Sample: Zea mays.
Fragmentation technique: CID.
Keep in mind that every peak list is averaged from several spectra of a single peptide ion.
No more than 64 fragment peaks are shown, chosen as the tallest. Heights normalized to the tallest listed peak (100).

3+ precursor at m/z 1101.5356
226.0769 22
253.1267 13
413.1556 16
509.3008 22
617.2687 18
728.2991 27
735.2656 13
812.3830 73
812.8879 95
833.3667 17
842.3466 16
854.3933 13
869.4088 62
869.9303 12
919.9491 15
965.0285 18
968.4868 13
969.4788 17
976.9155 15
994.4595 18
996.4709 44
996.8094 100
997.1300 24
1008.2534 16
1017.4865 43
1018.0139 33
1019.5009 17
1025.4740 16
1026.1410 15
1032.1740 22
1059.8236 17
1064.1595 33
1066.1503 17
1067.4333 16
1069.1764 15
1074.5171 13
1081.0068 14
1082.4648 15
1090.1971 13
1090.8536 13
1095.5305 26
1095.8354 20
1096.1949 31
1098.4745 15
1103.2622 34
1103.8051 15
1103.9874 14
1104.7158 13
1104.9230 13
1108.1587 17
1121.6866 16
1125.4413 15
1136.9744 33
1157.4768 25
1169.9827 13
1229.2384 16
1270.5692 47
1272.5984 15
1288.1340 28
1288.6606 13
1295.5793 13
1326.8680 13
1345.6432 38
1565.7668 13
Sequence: EVSPEADGGSLDIPVVNPPPVSDHIQGGGGATHP
Match probability: 0.90
Close rivals: none
Modifications: none
Elemental formula: C142H220N40O51
Monoisotopic mass: 3301.5851 Da
Explained intensity: 47%
Bond coverage: 12 of 33
Annotated peaks: 253.1267: y2, 617.2687: y13^2, 812.3830: y17^2, 869.4088: y18^2, 968.4868: y20^2, 1288.1340: y27^2, 1345.6432: y28^2, 996.4709: y31^3, 1025.4740: y32^3, 728.2991: b7, 842.3466: b9, 1157.4768: b12, 1270.5692: b13, 1565.7668: b16, 1095.5305: p-H2O^3, 1095.8354: p-NH3^3, 413.1556: PEAD internal, 812.8879: y17^2 13C, 996.8094: y31^3 13C, 997.1300: y31^3 13C2